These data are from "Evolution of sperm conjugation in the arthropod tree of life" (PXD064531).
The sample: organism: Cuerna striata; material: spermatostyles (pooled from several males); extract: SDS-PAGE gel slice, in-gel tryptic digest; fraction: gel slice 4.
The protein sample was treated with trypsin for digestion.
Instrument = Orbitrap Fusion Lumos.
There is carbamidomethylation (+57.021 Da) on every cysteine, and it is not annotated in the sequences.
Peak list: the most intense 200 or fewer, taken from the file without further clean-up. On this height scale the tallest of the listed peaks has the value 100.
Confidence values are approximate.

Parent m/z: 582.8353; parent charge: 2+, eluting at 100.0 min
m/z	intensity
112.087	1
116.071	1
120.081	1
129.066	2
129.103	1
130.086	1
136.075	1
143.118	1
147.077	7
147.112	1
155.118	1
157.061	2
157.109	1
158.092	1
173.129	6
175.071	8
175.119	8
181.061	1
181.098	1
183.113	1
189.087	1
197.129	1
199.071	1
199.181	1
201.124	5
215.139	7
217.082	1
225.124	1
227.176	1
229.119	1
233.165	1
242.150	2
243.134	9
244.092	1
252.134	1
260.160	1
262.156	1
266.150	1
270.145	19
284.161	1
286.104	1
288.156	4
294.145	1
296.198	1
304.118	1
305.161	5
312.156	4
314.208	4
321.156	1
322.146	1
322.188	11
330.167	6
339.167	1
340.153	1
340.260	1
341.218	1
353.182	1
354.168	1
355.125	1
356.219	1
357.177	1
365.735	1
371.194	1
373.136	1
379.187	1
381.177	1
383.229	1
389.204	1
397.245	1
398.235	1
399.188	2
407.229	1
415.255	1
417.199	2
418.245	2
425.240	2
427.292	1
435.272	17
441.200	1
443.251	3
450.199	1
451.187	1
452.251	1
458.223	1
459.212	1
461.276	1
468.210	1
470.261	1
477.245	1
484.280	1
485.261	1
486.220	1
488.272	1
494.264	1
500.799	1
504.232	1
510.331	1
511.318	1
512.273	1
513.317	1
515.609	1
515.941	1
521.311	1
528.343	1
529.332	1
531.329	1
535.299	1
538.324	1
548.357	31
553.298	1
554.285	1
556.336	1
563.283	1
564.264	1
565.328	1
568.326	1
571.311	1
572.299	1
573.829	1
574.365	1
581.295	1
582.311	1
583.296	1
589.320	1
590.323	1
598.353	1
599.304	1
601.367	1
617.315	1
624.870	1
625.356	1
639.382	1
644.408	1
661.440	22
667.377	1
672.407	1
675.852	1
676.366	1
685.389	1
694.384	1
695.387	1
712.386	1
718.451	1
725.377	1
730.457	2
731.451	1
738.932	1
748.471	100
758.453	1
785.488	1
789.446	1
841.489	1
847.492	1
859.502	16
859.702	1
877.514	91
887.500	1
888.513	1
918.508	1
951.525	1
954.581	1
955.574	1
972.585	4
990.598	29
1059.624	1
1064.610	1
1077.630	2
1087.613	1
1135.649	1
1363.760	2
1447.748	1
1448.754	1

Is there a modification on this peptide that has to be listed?
No, none.

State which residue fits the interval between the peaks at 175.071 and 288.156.
The residue matching the gap of 113.085 is leucine or isoleucine (L/I), residue mass 113.084.

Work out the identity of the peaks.
y1 175.12, y2 322.19, y3 435.27, y4 548.36, y5 661.44, y6 748.47, y7 877.51, y8 990.60, y9 1077.63, b2 175.07, b3 288.16, b4 417.20, b5 504.23, b6 617.32, y1-H2O 157.11, y1-NH3 158.09, y2-NH3 305.16, y3-NH3 418.25, y4-NH3 531.33, y5-NH3 644.41, y6-H2O 730.46, y6-NH3 731.45, y6-H2O^2 365.74, y7-H2O 859.50, y8-H2O 972.59, y9-H2O 1059.62, b2-H2O 157.06, b3-H2O 270.15, b4-H2O 399.19, b5-H2O 486.22, b6-H2O 599.30, b7-H2O 712.39, a2 147.08, a3 260.16, a4 389.20, a6 589.32, precursor-H2O^2 573.83, SL-CO internal 173.13, SL-H2O internal 183.11, ES-CO internal 189.09, ES-H2O internal 199.07, LL-CO internal 199.18, SL internal 201.12, LE-CO internal 215.14, ES internal 217.08, LE-H2O internal 225.12, LL internal 227.18, LE internal 243.13, SLL-H2O internal 296.20, SLE-H2O internal 312.16, SLL internal 314.21, SLE internal 330.17, LLI internal 340.26, SLLI internal 427.29, LESL internal 443.25, immonium R-NH3 112.09, immonium F 120.08, a6 isotope 590.32

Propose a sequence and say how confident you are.
SSLESLLIFR
How sure: high, 99%
Runners-up: none

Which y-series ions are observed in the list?
y1, y2, y3, y4, y5, y6, y7, y8 and y9.

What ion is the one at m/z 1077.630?
Peak at m/z 1077.630, assigned y9: the last 9 residues (SLESLLIFR), charge 1+.

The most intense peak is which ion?
Peak m/z 748.471 -> y6: the last 6 residues (SLLIFR), charge 1+.

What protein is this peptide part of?
Uncharacterized protein (g.15686, A0A1B6GLH0, Cuerna arida), residues 147 to 156 (other genes whose proteins hold it: 1).